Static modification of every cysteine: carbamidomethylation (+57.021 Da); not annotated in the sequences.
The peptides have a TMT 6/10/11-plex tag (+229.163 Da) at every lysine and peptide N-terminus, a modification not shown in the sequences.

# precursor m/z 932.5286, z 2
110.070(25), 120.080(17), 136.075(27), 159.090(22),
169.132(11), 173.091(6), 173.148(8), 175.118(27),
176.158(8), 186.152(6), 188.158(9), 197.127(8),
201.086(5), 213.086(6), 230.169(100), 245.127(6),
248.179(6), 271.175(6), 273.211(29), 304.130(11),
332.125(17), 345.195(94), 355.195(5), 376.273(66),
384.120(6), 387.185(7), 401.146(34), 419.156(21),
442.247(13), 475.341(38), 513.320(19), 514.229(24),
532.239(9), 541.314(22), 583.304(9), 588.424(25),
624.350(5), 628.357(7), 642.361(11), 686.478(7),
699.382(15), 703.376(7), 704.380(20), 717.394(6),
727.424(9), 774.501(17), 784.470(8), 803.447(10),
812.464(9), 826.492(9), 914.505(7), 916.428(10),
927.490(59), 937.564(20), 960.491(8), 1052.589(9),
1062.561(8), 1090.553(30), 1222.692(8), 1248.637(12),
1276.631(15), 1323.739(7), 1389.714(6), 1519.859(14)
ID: DPVTGLDYWIVK
Probability correct: 0.99
Mods: only the fixed ones
Elemental formula: C83[13C]8H140N16[15N]2O23
Error: -6.5 ppm
Bond coverage: 11 of 11
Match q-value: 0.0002
Neutral mass: 1863.043 Da
Order not fixed by the main ion series: none
What each peak is: 376.273 y(1), 475.341 y(2), 588.424 y(3), 774.501 y(4), 937.564 y(5), 1052.589 y(6), 1222.692 y(8), 1323.739 y(9), 1519.859 y(11), 345.195 b(1), 442.247 b(2), 541.314 b(3), 642.361 b(4), 699.382 b(5), 812.464 b(6), 927.490 b(7), 1090.553 b(8), 1276.631 b(9), 1389.714 b(10), 624.350 b(4)-H2O, 513.320 a(3), 784.470 a(6), 1062.561 a(8), 1248.637 a(9), 169.132 internal-PV-CO, 197.127 internal-PV, 355.195 internal-PVTG, 387.185 internal-TGLD, 583.304 internal-PVTGLD, 136.075 immonium Y, 159.090 immonium W, 230.169 whole tag

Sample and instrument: Protease for the digest: trypsin. The peptide ions were fragmented by HCD.